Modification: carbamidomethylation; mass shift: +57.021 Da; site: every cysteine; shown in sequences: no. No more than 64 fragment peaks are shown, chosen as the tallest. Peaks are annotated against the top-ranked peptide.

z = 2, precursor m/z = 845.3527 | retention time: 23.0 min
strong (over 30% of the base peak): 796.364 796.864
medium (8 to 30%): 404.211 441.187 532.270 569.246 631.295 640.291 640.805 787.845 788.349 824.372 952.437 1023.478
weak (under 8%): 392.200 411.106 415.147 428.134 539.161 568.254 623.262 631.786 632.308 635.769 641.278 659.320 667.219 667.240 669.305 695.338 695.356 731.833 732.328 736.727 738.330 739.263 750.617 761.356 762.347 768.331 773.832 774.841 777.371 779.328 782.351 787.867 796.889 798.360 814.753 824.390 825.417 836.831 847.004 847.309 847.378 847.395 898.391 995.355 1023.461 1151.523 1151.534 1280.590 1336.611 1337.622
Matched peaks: 796.864 [parent-H3PO4^2+ isotope], 796.364 [parent-H3PO4^2+], 640.291 [y10^2+], 532.270 [y4], 1023.478 [y8], 569.246 [b5-H3PO4], 404.211 [y3], 952.437 [y7], 631.295 [y10-H2O^2+], 824.372 [y6], 441.187 [b4-H3PO4], 695.338 [y5], 631.786 [y10-NH3^2+], 667.219 [b5], 1151.534 [y9], 539.161 [b4], 995.355 [b8], 411.106 [b3], 836.831 [parent-NH3^2+], 768.331 [b7-H3PO4], 1337.622 [y11 isotope], 1336.611 [y11]
Possible peptides: {"S[Phospho]WGQQAQEYQEQK": "99%"}
PTMs: phosphorylation on S1; Chemical formula: C69H101N20O28P; Precursor error: +4.5 ppm; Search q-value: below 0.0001; Source protein: F-actin-uncapping protein LRRC16A (CARMIL1, Q5VZK9); Residues: 1331-1343

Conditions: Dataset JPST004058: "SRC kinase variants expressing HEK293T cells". This sample is of Homo sapiens origin. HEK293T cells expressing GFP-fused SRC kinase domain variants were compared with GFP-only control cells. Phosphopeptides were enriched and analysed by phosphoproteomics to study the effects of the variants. Sample conditions: strain: HEK293T; material: cell lysate; extract: TiO2 phosphopeptide enrichment. Proteins were digested with trypsin.